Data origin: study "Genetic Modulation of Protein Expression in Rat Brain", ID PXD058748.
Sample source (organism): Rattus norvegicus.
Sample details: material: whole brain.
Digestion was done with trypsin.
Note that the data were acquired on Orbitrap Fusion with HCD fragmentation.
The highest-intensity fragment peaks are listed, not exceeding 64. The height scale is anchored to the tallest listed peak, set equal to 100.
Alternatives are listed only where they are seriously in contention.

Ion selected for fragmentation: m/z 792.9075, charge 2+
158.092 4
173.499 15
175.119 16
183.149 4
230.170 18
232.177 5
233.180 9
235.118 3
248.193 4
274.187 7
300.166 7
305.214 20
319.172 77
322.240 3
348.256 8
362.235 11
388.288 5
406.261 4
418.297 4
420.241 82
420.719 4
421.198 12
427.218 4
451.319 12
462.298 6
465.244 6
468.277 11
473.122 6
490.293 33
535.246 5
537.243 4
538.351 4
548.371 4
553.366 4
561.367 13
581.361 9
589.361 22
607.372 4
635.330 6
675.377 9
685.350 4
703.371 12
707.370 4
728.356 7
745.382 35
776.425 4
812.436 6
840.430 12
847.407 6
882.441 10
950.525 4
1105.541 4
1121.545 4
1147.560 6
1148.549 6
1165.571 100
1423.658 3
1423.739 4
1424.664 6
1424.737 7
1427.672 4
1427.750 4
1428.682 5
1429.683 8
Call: (+304.21)-DPWHPLTDGSR
Confidence in the match: 0.99
Next best: n/a
Mods: a TMTpro tag on the N-terminus; Theoretical neutral mass: 1583.8017 Da; Matched intensity: 57%; Bonds covered: 6 of 10; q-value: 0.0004; Taxon: Rattus norvegicus; Precursor neutral mass: 1583.800 Da; Residues the ladder does not order: P2-W3, P5-L6, T7-D8, G9-S10
Matched peaks:
158.09	y1-NH3+
175.12	y1+
235.12	int. HP
305.21	tag ion
319.17	y3+
420.24	b1+
421.20	int. PWH
427.22	int. PLTD
535.25	y5+
675.38	a3+
703.37	b3+
728.36	y7-NH3+
745.38	y7+
812.44	a4+
840.43	b4+
882.44	y8+
1147.56	y10-H2O+
1148.55	y10-NH3+
1165.57	y10+